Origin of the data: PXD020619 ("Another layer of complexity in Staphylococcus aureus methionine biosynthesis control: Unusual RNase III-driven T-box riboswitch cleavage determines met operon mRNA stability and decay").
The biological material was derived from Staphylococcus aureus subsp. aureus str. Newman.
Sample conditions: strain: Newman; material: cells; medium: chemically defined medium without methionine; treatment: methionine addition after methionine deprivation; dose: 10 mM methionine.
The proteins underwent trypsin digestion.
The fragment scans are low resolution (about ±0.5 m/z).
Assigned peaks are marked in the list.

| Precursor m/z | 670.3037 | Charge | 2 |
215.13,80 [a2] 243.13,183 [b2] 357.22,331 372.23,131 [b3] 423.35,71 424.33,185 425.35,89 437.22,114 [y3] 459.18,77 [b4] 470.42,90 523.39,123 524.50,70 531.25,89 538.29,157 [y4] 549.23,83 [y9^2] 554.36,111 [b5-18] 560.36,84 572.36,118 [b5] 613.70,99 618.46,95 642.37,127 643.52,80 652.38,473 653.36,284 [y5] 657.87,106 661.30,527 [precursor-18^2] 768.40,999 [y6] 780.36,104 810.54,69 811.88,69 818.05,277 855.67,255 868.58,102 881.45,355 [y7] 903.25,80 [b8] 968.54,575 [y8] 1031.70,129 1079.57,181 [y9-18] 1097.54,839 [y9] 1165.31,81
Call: LEESLDDTFDR
Certainty: 0.99
Explained intensity: 60% | Cleavages seen: 7 of 10 | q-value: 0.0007 | From protein: Putative ABC transporter ATP-binding protein SAV2684 (SAV2684, Q99QV7)